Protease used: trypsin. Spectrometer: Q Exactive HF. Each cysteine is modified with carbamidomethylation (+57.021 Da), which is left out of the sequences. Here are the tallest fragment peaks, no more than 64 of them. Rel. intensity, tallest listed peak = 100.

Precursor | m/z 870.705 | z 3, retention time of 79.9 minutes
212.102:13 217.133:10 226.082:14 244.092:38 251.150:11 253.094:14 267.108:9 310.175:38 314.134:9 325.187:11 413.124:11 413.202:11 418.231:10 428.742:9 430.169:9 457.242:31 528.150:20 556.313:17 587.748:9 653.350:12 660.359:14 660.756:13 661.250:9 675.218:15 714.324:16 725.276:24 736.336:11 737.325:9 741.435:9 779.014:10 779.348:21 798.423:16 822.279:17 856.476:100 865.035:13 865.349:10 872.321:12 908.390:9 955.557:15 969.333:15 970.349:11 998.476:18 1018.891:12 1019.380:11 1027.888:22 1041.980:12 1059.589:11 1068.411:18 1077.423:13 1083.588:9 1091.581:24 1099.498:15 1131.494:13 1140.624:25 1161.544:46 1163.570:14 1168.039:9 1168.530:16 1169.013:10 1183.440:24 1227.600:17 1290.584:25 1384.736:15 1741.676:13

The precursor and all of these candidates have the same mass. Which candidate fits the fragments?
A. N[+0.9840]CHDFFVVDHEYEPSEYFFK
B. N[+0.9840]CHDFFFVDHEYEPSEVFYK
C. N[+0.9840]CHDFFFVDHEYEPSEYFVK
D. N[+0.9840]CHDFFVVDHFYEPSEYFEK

Final answer: B, N[+0.9840]CHDFFFVDHEYEPSEVFYK. How many b and y ions match? 7 for A, 21 for B, 18 for C and 7 for D.

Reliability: 98%
Peak assignments: 1161.544 (y9); 310.175 (y2); 457.242 (y3); 1290.584 (y10); 1183.440 (b9); 725.276 (b11^2); 1027.888 (b16^2); 779.348 (y18^3 isotope); 528.150 (b4); 1068.411 (b8); 998.476 (y8); 822.279 (b6); 556.313 (y4); 714.324 (y11^2); 675.218 (b5); 1099.498 (y17^2); 253.094 (int. HD); 1077.423 (b17^2); 1741.676 (b13); 865.035 (precursor-NH3^3); 660.756 (b10^2); 1041.980 (y16^2); 1018.891 (b16-H2O^2); 1019.380 (b16-NH3^2); 413.124 (b3); 413.202 (int. PSEV); 779.014 (y18^3); 1168.039 (y18^2); 314.134 (int. EPS); 430.169 (int. HEY); 267.108 (int. HE)